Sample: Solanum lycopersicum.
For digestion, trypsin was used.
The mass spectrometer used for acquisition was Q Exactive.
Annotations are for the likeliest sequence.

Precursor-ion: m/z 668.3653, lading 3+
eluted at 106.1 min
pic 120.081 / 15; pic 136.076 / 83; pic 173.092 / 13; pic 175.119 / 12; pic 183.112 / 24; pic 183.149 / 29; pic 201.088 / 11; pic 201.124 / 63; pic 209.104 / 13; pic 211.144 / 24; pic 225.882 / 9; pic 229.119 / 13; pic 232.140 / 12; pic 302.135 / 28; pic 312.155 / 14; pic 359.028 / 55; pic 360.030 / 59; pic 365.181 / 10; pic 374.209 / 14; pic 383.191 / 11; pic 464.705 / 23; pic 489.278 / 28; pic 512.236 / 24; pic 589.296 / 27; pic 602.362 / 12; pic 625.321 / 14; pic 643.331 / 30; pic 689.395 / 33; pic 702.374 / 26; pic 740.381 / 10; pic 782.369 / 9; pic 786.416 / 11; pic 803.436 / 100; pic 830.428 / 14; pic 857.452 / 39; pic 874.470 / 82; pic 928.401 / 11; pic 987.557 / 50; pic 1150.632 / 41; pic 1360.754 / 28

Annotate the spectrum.
175.12: y1 +R | 489.28: y4 +NSL | 602.36: y5 +L | 689.40: y6 +S | 803.44: y7 +N | 874.47: y8 +A | 987.56: y9 +L | 1360.75: y12 +PIY | 229.12: b2 +EV | 643.33: b6 | 740.38: b7 +P | 786.42: y7-NH3 | 857.45: y8-NH3 | 312.16: b3-H2O | 383.19: b4-H2O | 512.24: b5-H2O | 625.32: b6-H2O | 201.12: a2 | 173.09: internal TA | 183.15: internal LP-CO | 201.09: internal AE | 211.14: internal LP | 302.14: internal TAE | 374.21: internal PIY | 136.08: imm. Y

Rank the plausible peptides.
EVTAELPIYLANSLNSLR (0.99)

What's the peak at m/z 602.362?
Peak m/z 602.362 -> y5: the last 5 residues (LNSLR), charge 1+.

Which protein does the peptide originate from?
threonine synthase (LOC101244777, A0A3Q7GY29), residues 286 to 303; number of other genes with the same peptide: 1.